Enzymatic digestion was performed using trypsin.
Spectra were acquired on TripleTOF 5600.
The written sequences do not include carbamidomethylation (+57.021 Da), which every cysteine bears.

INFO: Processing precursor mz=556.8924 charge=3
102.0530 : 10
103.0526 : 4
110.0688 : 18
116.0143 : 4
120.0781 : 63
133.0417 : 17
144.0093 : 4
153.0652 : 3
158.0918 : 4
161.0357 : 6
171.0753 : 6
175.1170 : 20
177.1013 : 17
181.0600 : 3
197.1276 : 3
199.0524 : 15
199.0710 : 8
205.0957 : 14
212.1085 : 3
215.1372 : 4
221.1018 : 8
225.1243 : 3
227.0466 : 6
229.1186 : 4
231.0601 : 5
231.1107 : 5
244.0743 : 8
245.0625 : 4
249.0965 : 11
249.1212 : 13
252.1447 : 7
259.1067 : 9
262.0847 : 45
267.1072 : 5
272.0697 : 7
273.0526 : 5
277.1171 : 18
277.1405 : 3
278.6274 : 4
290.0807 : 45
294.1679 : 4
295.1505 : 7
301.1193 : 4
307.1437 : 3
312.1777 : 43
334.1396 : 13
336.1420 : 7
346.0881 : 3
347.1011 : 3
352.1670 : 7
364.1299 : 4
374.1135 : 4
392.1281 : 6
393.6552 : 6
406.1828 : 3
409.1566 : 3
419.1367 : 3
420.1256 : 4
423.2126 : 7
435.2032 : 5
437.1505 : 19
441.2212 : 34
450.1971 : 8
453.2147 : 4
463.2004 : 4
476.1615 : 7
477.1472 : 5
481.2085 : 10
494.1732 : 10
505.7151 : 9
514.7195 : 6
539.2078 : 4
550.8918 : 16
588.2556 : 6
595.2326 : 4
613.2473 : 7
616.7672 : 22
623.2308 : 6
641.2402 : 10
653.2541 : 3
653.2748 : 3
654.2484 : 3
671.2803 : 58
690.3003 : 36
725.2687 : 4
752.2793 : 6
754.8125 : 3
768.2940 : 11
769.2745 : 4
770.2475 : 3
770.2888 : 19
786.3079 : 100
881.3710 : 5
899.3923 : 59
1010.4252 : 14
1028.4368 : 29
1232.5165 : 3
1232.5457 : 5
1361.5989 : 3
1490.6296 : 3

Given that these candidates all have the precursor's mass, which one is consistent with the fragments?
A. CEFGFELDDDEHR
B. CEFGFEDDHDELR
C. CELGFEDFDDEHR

Answer: A, CEFGFELDDDEHR.

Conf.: 99%
Annotated peaks:
175.1170,y1
312.1777,y2
441.2212,y3
278.6274,y4 2+
671.2803,y5
336.1420,y5 2+
786.3079,y6
393.6552,y6 2+
899.3923,y7
450.1971,y7 2+
1028.4368,y8
514.7195,y8 2+
588.2556,y9 2+
1232.5165,y10
616.7672,y10 2+
690.3003,y11 2+
754.8125,y12 2+
290.0807,b2
437.1505,b3
494.1732,b4
641.2402,b5
770.2888,b6
158.0918,y1-NH3
294.1679,y2-H2O
295.1505,y2-NH3
423.2126,y3-H2O
212.1085,y3-H2O 2+
653.2541,y5-H2O
654.2484,y5-NH3
768.2940,y6-H2O
769.2745,y6-NH3
881.3710,y7-H2O
1010.4252,y8-H2O
505.7151,y8-H2O 2+
1361.5989,y11-H2O
1490.6296,y12-H2O
272.0697,b2-H2O
419.1367,b3-H2O
476.1615,b4-H2O
623.2308,b5-H2O
752.2793,b6-H2O
133.0417,a1
262.0847,a2
409.1566,a3
613.2473,a5
550.8918,p-H2O 3+
177.1013,internal-FG-CO
205.0957,internal-FG
229.1186,internal-LD
231.0601,internal-DD
259.1067,internal-EF-H2O
267.1072,internal-EH
277.1171,internal-EF
334.1396,internal-EFG
346.0881,internal-DDD
352.1670,internal-FGF
481.2085,internal-EFGF
110.0688,imm(H)
120.0781,imm(F)